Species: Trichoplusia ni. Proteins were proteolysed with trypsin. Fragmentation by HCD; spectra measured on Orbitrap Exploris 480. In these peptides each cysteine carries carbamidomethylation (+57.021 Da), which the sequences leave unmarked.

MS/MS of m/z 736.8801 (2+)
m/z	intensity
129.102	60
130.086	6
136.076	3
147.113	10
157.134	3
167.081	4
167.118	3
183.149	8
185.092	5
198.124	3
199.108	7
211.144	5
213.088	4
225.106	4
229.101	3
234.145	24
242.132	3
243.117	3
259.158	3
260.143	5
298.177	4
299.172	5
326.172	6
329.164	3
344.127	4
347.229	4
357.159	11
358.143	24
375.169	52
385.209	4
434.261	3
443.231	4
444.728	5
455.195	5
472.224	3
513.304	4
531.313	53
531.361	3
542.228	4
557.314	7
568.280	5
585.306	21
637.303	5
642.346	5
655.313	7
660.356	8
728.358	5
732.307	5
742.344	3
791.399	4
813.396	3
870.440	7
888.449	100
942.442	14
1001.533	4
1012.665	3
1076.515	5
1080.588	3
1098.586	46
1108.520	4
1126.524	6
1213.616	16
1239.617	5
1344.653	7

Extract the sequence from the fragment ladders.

The neutral mass is 1471.746 Da for the 2+ precursor at m/z 736.8801.

y-ion ladder, read starting at the C-terminus, from H2O plus a proton (19.018):
y1 147.113: +128.095 = K
y2 234.145: +87.032 = S
y3 347.229: +113.084 = L/I
y4 434.261: +87.032 = S
y5 531.313: +97.052 = P
y6 660.356: +129.043 = E
y7 791.399: +131.043 = M
y8 888.449: +97.050 = P
y9 1001.533: +113.084 = L/I
y10 1098.586: +97.053 = P
y11 1213.616: +115.030 = D
y12 1344.653: +131.037 = M
MH+ minus the last y ion: 128.10 = K

In the b series, reading runs from the N-terminus and begins at a proton (1.007):
b2 260.143: +259.136 = possibly K + M
b3 375.169: +115.026 = D
b4 472.224: +97.055 = P
b5 585.306: +113.082 = L/I
b7 813.396: +228.090 = possibly M + P, or N + N
b8 942.442: +129.046 = E
b10 1126.524: +184.082 = possibly P + S
b11 1239.617: +113.093 = L/I
Subtracting water and the last b ion from MH+: 215.13 = possibly K + S

Peptide matched to the spectrum: KMDPIPMEPSISK, computed mass 1471.741 Da. The ladders do not distinguish L from I.

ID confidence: 99%
Peak assignments: 129.102 = y1-H2O, 130.086 = y1-NH3, 147.113 = y1, 167.081 = internal-PS-H2O, 183.149 = internal-PI-CO, 185.092 = internal-PS, 211.144 = internal-PI, 213.088 = internal-DP, 229.101 = internal-PM, 234.145 = y2, 242.132 = b2-H2O, 243.117 = b2-NH3, 260.143 = b2, 298.177 = internal-PSI, 326.172 = internal-DPI, 344.127 = internal-MDP, 347.229 = y3, 357.159 = b3-H2O, 358.143 = b3-NH3, 375.169 = b3, 385.209 = internal-PSIS, 434.261 = y4, 444.728 = y8^2, 455.195 = b4-NH3, 472.224 = b4, 513.304 = y5-H2O, 531.313 = y5, 542.228 = internal-PMEPS, 557.314 = a5, 568.280 = b5-NH3, 585.306 = b5, 642.346 = y6-H2O, 655.313 = b12-NH3^2, 660.356 = y6, 728.358 = p-NH3^2, 791.399 = y7, 813.396 = b7, 870.440 = y8-H2O, 888.449 = y8, 942.442 = b8, 1001.533 = y9, 1098.586 = y10, 1108.520 = b10-H2O, 1126.524 = b10, 1213.616 = y11, 1239.617 = b11, 1344.653 = y12